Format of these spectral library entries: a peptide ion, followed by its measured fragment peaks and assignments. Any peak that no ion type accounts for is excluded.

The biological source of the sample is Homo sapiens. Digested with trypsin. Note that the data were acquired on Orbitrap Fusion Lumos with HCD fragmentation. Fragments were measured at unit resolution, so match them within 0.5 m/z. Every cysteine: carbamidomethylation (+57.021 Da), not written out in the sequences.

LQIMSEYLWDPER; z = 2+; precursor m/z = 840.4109
159.09 22 imm. W
175.08 43 y1
242.08 90 b2
355.20 28 b3
401.16 100 y3
516.23 22 y4
702.27 24 y5
815.42 19 y6
978.52 44 y7 or b8
1194.49 40 y9
1195.54 21 y9+i
1325.62 40 y10
1326.57 40 y10+i
1438.68 49 y11
1439.67 37 y11+i
Confidence in the match: firm, 99%